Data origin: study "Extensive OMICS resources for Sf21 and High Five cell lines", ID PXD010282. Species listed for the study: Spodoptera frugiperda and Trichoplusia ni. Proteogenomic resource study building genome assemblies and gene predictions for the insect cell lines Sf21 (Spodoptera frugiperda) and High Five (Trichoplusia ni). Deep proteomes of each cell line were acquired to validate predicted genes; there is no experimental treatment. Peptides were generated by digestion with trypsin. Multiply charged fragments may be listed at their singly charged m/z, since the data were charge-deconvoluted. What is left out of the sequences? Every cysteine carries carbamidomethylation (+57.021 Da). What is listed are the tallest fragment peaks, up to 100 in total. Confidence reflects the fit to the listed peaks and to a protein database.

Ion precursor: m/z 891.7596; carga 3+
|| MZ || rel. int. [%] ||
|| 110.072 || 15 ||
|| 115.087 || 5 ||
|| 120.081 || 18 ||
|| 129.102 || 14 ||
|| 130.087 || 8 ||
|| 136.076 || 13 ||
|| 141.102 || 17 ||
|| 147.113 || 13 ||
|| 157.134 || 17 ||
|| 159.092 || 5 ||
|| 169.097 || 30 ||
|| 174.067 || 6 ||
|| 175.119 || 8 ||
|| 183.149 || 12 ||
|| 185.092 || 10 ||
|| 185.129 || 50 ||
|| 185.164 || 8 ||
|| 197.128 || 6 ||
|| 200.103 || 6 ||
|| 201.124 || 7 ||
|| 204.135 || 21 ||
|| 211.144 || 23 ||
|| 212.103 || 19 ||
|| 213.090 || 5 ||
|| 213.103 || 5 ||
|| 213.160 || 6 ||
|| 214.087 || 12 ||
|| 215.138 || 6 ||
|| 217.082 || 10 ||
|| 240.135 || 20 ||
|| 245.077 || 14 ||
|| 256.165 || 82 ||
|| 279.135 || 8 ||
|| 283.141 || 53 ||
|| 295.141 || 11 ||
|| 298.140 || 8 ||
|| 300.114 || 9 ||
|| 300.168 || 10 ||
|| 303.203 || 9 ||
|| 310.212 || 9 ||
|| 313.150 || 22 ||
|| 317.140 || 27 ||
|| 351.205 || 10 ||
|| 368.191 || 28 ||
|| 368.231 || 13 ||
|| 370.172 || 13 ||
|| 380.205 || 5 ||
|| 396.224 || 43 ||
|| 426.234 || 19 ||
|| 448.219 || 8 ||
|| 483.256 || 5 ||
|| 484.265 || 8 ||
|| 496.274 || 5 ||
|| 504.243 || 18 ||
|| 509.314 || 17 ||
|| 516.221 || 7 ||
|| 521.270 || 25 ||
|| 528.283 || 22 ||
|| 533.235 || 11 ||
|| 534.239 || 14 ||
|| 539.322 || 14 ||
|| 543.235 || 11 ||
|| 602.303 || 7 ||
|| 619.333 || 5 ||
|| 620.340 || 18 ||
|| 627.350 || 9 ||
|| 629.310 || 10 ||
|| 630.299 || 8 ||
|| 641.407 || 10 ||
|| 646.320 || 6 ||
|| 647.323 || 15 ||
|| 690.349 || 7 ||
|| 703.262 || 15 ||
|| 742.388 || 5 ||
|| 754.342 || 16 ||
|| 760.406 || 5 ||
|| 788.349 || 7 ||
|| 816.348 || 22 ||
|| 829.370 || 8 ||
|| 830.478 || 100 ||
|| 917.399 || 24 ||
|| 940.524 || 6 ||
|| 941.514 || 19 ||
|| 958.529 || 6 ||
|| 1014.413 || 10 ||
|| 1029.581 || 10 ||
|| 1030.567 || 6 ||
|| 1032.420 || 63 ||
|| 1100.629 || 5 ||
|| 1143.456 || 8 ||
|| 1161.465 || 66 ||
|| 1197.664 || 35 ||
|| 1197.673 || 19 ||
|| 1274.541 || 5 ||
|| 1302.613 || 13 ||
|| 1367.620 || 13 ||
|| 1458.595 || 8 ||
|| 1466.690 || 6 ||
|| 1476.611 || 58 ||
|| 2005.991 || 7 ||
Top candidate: CRPECLTDELSDPAAQPLVW(+31.99)VGK 90%
Modifications: dioxidation on W20 | Elemental formula: C114H181N31O39S2 | Bond coverage: 17 of 22 | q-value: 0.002
Annotation: 129.102 -> y1-H2O, 130.087 -> y1-NH3, 147.113 -> y1, 159.092 -> immonium W, 204.135 -> y2, 240.135 -> int PAA, 300.114 -> b2-NH3, 303.203 -> y3, 310.212 -> int PLV, 317.140 -> b2, 368.191 -> int PAAQ, 504.243 -> y4-NH3, 521.270 -> y4, 528.283 -> int PLVW(+31.99), 543.235 -> b4, 620.340 -> y5, 627.350 -> int PLVW(+31.99)V, 703.262 -> b5, 816.348 -> b6, 830.478 -> y7, 917.399 -> b7, 941.514 -> y8-NH3, 958.529 -> y8, 1014.413 -> b8-H2O, 1029.581 -> y9, 1032.420 -> b8, 1143.456 -> b9-H2O, 1161.465 -> b9, 1197.664 -> y11, 1274.541 -> b10, 1458.595 -> b12-H2O, 1476.611 -> b12